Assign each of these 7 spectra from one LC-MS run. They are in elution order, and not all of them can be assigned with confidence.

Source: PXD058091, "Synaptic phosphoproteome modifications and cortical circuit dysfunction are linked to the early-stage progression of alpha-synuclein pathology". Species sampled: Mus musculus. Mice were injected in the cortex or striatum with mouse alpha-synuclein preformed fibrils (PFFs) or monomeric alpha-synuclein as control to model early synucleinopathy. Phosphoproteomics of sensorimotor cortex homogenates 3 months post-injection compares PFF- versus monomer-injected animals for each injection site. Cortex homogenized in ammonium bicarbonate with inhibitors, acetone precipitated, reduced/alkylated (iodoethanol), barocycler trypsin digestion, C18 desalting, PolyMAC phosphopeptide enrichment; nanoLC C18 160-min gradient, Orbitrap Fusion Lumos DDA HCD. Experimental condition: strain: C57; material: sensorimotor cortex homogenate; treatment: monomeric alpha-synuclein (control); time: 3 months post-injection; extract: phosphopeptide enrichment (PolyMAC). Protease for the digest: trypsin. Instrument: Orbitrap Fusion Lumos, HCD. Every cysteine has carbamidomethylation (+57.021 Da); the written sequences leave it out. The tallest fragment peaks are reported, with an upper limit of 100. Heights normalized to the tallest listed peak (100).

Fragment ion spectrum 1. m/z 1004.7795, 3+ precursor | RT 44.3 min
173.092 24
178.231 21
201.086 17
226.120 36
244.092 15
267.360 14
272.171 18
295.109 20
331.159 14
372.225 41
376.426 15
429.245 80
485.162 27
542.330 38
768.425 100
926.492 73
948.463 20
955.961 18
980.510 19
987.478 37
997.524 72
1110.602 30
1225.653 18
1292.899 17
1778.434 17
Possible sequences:
1. SKDKWSTDQEDGS[Phospho]DQDLAGTPELGPQK (prob. 35%)
2. SKDKWS[Phospho]TDQEDGSDQDLAGTPELGPQK (prob. 30%)
3. SKDKWST[Phospho]DQEDGSDQDLAGTPELGPQK (prob. 15%)
4. S[Phospho]KDKWSTDQEDGSDQDLAGTPELGPQK (prob. 10%)
The site of the modification is ambiguous.
Measured neutral mass: 3011.317 Da
Fragment assignments (top candidate): 226.12 = int(PQ), 244.09 = int(DQ), 331.16 = b3, 372.23 = y3, 429.25 = y4, 542.33 = y5, 768.43 = y7, 926.49 = y9, 980.51 = y10-NH3, 997.52 = y10, 1110.60 = y11, 1225.65 = y12

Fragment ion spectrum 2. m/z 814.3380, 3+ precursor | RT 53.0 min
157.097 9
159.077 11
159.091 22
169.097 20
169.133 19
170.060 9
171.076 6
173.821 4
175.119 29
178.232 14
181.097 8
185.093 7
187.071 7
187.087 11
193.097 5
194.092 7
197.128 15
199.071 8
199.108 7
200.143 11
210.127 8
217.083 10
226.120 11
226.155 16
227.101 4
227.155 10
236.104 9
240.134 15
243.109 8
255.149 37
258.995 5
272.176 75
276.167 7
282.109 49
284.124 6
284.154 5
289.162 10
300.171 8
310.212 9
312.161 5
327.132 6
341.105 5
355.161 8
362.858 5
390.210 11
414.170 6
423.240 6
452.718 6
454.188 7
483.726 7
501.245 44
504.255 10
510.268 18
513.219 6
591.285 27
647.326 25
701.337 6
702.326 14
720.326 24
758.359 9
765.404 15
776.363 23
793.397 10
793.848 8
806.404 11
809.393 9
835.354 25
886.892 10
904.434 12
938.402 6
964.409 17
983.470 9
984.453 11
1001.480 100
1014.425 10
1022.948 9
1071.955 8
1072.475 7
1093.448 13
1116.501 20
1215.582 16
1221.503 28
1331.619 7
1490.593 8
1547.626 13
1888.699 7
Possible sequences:
1. WIT[Phospho]DNQDSADVDPQEHSFTR (prob. 75%)
2. WITDNQDS[Phospho]ADVDPQEHSFTR (prob. 20%)
The site of the modification is ambiguous.
Measured neutral mass: 2439.992 Da
Fragment assignments (top candidate): 159.09 = W immonium, 175.12 = y1, 272.18 = a2, 276.17 = y2, 300.17 = b2, 355.16 = int(PQE), 423.24 = y3, 452.72 = y7^2, 501.25 = y8^2, 510.27 = y4, 647.33 = y5, 701.34 = y12^2, 758.36 = y6-H2O, 776.36 = y6, 793.85 = y14-NH3^2, 904.43 = y7, 983.47 = y8-H2O, 984.45 = y8-NH3, 1001.48 = y8, 1116.50 = y9, 1215.58 = y10

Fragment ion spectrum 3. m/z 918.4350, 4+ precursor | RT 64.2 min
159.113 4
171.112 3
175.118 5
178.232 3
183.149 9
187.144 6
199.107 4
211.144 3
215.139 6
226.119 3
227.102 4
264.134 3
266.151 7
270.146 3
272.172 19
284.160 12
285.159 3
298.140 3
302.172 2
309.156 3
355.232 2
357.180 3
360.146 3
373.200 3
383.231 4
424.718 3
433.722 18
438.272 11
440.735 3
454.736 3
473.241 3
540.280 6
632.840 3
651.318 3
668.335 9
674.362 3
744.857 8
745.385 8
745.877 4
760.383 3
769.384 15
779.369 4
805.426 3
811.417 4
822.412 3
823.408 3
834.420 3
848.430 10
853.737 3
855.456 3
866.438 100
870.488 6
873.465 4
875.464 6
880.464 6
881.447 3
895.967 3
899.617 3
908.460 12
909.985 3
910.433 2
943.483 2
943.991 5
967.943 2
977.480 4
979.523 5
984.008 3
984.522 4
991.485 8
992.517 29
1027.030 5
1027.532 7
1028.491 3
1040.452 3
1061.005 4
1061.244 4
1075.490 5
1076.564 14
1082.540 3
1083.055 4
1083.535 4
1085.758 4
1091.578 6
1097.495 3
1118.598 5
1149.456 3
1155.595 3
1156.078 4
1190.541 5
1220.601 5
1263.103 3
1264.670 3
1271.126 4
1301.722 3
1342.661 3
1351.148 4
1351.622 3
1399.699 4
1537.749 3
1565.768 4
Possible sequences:
1. ITSVSTGNLCTEEQS[Phospho]PPPRPEAYPIPTQTYTR (prob. 90%)
Mods: phosphorylation on S15
Bond coverage: 13 of 31
Measured neutral mass: 3669.711 Da
Fragment assignments: 171.11 = int(PT-CO), 175.12 = y1, 183.15 = int(PI-CO), 187.14 = a2, 199.11 = int(PT), 211.14 = int(PI), 215.14 = b2, 227.10 = int(PE), 284.16 = b3-H2O, 298.14 = int(PEA), 302.17 = b3, 383.23 = b4-H2O, 424.72 = y7-H2O^2, 433.72 = y7^2, 540.28 = y4, 668.34 = y5, 674.36 = int(PPPRPE), 760.38 = b8, 769.38 = y6, 848.43 = y7-H2O, 855.46 = b9-H2O, 866.44 = y7, 873.47 = b9, 943.99 = y16^2, 979.52 = y8, 984.01 = y17-NH3^2, 992.52 = y17^2, 1027.03 = y18-H3PO4^2, 1027.53 = y18-H3PO4^2 isotope, 1076.56 = y9

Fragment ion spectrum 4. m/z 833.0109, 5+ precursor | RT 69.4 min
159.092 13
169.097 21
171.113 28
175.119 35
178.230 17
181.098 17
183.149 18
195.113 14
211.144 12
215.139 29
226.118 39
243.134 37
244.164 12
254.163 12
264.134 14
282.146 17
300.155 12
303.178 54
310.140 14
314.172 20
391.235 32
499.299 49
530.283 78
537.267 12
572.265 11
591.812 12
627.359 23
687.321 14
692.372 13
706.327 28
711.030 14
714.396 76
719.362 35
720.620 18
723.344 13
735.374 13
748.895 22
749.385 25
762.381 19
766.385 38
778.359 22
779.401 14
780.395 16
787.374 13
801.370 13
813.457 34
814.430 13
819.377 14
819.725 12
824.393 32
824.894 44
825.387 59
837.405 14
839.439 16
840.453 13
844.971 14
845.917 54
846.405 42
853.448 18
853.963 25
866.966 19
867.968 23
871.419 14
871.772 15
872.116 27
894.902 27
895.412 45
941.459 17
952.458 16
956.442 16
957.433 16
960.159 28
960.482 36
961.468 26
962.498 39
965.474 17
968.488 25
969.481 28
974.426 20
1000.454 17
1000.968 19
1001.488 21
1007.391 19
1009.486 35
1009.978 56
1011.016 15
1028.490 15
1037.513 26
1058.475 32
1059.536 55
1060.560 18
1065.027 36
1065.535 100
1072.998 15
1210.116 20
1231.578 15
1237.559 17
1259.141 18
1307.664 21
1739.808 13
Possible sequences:
1. LEAPPSPSLGSGLGSKPLPPYPTEPSS[Phospho]PERSPPSPATDQR (prob. 65%)
2. LEAPPSPSLGSGLGSKPLPPYPTEPS[Phospho]SPERSPPSPATDQR (prob. 20%)
The site of the modification is ambiguous.
Measured neutral mass: 4160.018 Da
Fragment assignments (top candidate): 175.12 = y1, 215.14 = a2, 243.13 = b2, 303.18 = y2, 314.17 = b3, 692.37 = b7, 719.36 = y13^2, 779.40 = b8, 844.97 = b18^2, 845.92 = y16-H3PO4^2, 871.42 = y8, 894.90 = y16^2, 895.41 = y16^2 isotope, 968.49 = y9, 1009.49 = y19-H3PO4^2, 1037.51 = y10-H2O, 1058.48 = y19^2

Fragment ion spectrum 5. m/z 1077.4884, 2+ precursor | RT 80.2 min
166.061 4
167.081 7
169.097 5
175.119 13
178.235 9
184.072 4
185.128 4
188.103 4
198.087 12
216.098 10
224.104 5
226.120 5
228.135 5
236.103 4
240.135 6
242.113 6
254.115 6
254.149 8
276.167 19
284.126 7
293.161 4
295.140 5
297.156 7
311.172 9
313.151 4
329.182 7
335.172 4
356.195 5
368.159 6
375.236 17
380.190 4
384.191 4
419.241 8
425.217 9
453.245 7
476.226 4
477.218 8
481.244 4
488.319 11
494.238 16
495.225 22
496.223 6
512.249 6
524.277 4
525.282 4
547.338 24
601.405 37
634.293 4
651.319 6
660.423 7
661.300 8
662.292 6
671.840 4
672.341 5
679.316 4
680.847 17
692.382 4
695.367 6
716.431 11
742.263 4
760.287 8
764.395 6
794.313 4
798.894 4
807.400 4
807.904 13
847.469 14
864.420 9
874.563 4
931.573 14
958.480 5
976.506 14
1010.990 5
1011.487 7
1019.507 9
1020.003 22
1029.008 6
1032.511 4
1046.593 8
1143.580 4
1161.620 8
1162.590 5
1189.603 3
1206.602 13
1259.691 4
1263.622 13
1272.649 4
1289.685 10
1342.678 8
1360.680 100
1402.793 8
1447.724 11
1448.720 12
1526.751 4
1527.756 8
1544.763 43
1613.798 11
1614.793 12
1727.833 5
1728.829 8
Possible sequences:
1. QSLNS[Phospho]PSPGETEMDLLVTR (prob. 90%)
Mods: phosphorylation on S5
Bond coverage: 15 of 18
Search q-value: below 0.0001
Measured neutral mass: 2152.962 Da
Fragment assignments: 175.12 = y1, 188.10 = a2, 198.09 = b2-H2O, 216.10 = b2, 224.10 = int(SPG-H2O), 228.14 = int(LN), 242.11 = int(SPG), 276.17 = y2, 284.13 = int(PGE), 311.17 = b3-H2O, 329.18 = b3, 375.24 = y3, 425.22 = b4-H2O, 488.32 = y4, 512.25 = b5-H3PO4, 601.41 = y5, 671.84 = y12-H2O^2, 672.34 = y12-H2O^2 isotope, 680.85 = y12^2, 716.43 = y6, 794.31 = b7, 807.40 = y15-H3PO4^2, 847.47 = y7, 864.42 = y16-H3PO4^2, 976.51 = y8, 1206.60 = y10, 1263.62 = y11, 1342.68 = y12-H2O, 1360.68 = y12, 1447.72 = y13, 1448.72 = y13 isotope, 1526.75 = y14-H2O, 1527.76 = y14-NH3, 1544.76 = y14, 1613.80 = y15-H3PO4, 1614.79 = y15-H3PO4 isotope, 1727.83 = y16-H3PO4, 1728.83 = y16-H3PO4 isotope

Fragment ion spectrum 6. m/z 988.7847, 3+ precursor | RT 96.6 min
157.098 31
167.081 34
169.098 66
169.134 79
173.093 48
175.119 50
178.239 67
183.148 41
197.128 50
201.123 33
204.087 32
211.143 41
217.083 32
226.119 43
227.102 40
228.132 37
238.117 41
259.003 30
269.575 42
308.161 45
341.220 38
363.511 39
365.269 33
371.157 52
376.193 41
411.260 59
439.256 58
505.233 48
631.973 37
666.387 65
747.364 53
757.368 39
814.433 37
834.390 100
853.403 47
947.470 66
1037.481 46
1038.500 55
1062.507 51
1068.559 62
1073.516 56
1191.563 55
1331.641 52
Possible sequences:
1. [Gln->pyro-Glu]-QTLINIPALNDSDS[Phospho]EVEDISEIESNR (prob. 50%)
2. [Gln->pyro-Glu]-QTLINIPALNDS[Phospho]DSEVEDISEIESNR (prob. 40%)
The site of the modification is ambiguous.
Measured neutral mass: 2963.332 Da
Fragment assignments (top candidate): 175.12 = y1, 308.16 = b3-H2O, 341.22 = int(LIN), 376.19 = y3, 411.26 = a4, 439.26 = b4, 505.23 = y4, 666.39 = b6, 747.36 = y6, 834.39 = y7, 947.47 = y8, 1062.51 = y9, 1191.56 = y10

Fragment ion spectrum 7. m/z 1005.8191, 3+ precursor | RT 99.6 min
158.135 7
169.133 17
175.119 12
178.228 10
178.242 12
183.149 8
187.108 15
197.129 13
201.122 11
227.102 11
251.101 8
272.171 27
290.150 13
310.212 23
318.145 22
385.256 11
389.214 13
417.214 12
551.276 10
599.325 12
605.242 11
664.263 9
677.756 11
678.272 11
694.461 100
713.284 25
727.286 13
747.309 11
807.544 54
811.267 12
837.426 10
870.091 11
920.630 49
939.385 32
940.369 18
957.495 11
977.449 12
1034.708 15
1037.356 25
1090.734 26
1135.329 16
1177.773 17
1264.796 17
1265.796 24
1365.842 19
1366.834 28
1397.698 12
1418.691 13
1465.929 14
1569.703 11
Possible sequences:
1. SDSRS[Phospho]ES[Phospho]PEPGYVVTSSGLLLPVLLPR (prob. 30%)
2. SDS[Phospho]RSES[Phospho]PEPGYVVTSSGLLLPVLLPR (prob. 30%)
3. S[Phospho]DSRSES[Phospho]PEPGYVVTSSGLLLPVLLPR (prob. 20%)
4. SDS[Phospho]RS[Phospho]ESPEPGYVVTSSGLLLPVLLPR (prob. 5%)
The site of the modification is ambiguous.
Measured neutral mass: 3014.435 Da
Fragment assignments (top candidate): 169.13 = int(PV-CO), 175.12 = y1, 197.13 = int(PV), 201.12 = int(VT), 227.10 = int(PE), 272.17 = y2, 310.21 = int(LPV), 318.15 = int(PGY), 385.26 = y3, 417.21 = int(PGYV), 677.76 = b12-H3PO4^2, 694.46 = y6, 727.29 = b13-H3PO4^2, 807.54 = y7, 811.27 = b7-H3PO4, 920.63 = y8, 1037.36 = b9-H3PO4, 1090.73 = y10, 1135.33 = b9, 1177.77 = y11, 1264.80 = y12, 1265.80 = y12 isotope, 1365.84 = y13, 1366.83 = y13 isotope